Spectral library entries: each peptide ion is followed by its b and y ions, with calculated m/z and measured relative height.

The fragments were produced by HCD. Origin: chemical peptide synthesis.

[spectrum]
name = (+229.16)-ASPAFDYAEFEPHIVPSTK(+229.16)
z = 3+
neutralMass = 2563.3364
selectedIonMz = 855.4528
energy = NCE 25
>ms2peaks
301.207;5 b1
376.276;11 y1
388.239;7 b2
477.323;2 y2
505.813;2 y7(2+)
554.340;57 y8(2+)
556.329;2 b4
564.355;2 y3
618.861;4 y9(2+)
661.408;100 y4
692.395;4 y10(2+)
703.398;3 b5
756.917;3 y11(2+)
760.477;45 y5
792.435;2 y12(2+)
818.425;17 b6
846.399;40 b13(2+)
873.561;17 y6
873.967;8 y13(2+)
902.941;30 b14(2+)
931.480;2 y14(2+)
952.475;46 b15(2+)
981.488;5 b7
1010.620;3 y7
1052.525;5 b8
1089.059;5 y17(2+)
1107.672;16 y8
1132.575;2 y18(2+)
1181.568;14 b9
1328.636;3 b10
1457.679;25 b11

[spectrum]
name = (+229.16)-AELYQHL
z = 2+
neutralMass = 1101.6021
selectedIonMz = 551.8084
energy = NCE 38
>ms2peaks
269.161;66 y2
301.207;9 b1
397.219;2 y3
430.250;48 b2
486.261;7 b6(2+)
543.334;100 b3
560.283;1 y4
706.397;83 b4
834.456;71 b5

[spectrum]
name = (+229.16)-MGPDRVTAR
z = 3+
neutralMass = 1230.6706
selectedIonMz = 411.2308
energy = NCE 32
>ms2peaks
175.119;86 y1
246.156;11 y2
301.690;100 y5(2+)
347.204;40 y3
361.211;12 b1
393.710;23 b5(2+)
418.232;40 b2
436.241;17 y8(2+)
443.244;6 b6(2+)
446.272;35 y4
493.768;21 b7(2+)
515.285;15 b3
529.287;19 b8(2+)
630.312;47 b4

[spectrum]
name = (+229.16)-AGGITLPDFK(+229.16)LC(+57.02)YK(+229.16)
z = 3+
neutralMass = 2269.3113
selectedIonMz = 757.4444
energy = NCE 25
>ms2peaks
301.207;7 b1
358.229;2 b2
376.276;5 y1
415.250;2 b3
528.334;7 b4
539.339;4 y2
585.359;3 y5(2+)
629.382;5 b5
658.894;100 y6(2+)
699.370;6 y3
729.940;9 b10(2+)
742.466;8 b6
764.934;9 y8(2+)
786.482;6 b11(2+)
812.454;4 y4
821.476;3 y9(2+)
866.497;3 b12(2+)
871.999;5 y10(2+)
948.029;2 b13(2+)
954.546;26 b8
957.052;2 y12(2+)
985.563;6 y13(2+)

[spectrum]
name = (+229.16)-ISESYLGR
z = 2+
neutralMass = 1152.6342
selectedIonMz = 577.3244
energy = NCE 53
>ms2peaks
175.119;100 y1
232.140;30 y2
343.254;61 b1
345.224;13 y3
430.286;52 b2
508.288;9 y4
559.329;93 b3
595.320;16 y5
646.361;43 b4
809.424;2 b5
811.394;4 y7

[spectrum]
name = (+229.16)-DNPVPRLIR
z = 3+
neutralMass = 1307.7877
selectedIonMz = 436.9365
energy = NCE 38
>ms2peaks
175.119;19 y1
288.203;2 y2
327.724;6 y5(2+)
345.197;15 b1
401.287;4 y3
425.785;10 y7(2+)
454.761;9 b6(2+)
459.240;100 b2
482.806;33 y8(2+)
511.303;2 b7(2+)
556.293;3 b3
567.845;2 b8(2+)
654.441;5 y5

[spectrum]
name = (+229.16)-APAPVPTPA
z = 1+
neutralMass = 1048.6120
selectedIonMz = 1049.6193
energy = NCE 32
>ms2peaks
187.108;38 y2
288.155;2 y3
301.207;46 b1
385.208;34 y4
398.260;9 b2
469.297;62 b3
484.277;2 y5
566.350;13 b4
581.329;16 y6
652.366;2 y7
665.418;100 b5
749.419;26 y8
762.471;1 b6
863.519;20 b7

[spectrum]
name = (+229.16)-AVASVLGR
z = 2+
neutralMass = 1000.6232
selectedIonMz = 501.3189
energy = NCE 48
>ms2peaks
175.119;77 y1
232.140;18 y2
301.207;57 b1
345.224;15 y3
400.276;38 b2
444.293;6 y4
471.313;64 b3
531.325;11 y5
558.345;100 b4
602.362;11 y6
657.413;13 b5
701.430;9 y7
770.497;1 b6

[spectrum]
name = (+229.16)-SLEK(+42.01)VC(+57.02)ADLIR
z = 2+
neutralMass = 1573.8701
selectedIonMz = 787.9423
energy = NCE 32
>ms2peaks
175.119;69 y1
288.203;8 y2
317.202;39 b1
401.287;100 y3
414.755;7 b5(2+)
430.286;21 b2
494.770;3 b6(2+)
516.314;5 y4
559.329;33 b3
587.351;6 y5
587.802;1 b8(2+)
729.434;35 b4
747.382;11 y6
828.503;31 b5
846.450;9 y7
988.534;4 b6
1016.556;8 y8
1059.571;2 b7
1145.598;5 y9
1174.598;17 b8
1258.682;3 y10
1287.682;3 b9
1400.766;6 b10

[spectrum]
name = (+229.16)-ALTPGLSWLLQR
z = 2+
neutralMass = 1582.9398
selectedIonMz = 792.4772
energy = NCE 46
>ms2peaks
175.119;44 y1
301.207;100 b1
303.178;9 y2
414.291;55 b2
416.262;7 y3
515.339;50 b3
529.346;6 y4
669.413;26 b5
715.425;5 y5
782.497;14 b6
802.457;5 y6
869.529;21 b7
915.541;2 y7
972.562;4 y8
1055.609;2 b8
1069.615;15 y9
1170.663;2 y10
1283.747;2 y11